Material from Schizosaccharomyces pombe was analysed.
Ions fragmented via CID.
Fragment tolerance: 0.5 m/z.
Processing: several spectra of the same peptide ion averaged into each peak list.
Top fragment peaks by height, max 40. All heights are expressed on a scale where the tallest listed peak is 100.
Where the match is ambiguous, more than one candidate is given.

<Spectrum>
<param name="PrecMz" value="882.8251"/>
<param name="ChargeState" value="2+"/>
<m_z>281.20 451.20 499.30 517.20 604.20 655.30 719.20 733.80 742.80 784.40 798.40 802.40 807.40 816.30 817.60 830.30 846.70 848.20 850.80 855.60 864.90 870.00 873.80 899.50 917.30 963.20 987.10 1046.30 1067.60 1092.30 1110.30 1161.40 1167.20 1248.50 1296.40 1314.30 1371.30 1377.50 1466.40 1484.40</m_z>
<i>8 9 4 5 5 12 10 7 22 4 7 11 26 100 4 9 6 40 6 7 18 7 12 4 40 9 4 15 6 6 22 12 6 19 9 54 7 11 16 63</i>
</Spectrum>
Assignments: y2 +FD = 281.20, y4 +GL = 451.20, y6 +GF = 655.30, y7 +M(ox) = 802.40, y8 +D = 917.30, y9 +E = 1046.30, y10 +D = 1161.40, y11 +S = 1248.50, y12 +E = 1377.50, b4 = 517.20, b5 +S = 604.20, b6 +D = 719.20, b7 +E = 848.20, b8 +D = 963.20, b9 +M(ox) = 1110.30, b10 +G = 1167.20, b11 +F = 1314.30, b12 +G = 1371.30, b13 +L = 1484.40, y7-H2O = 784.40, y8-H2O = 899.50, b4-H2O = 499.30, b7-H2O = 830.30, b9-H2O = 1092.30, b11-H2O = 1296.40, b13-H2O = 1466.40, precursor-H2O 2+ = 873.80
Candidate peptides:
1) EEEESDEDM(ox)GFGLFD	near certain
Elemental formula: C73H101N15O34S; Calculated monoisotopic mass: 1763.6356 Da; Matched intensity: 66%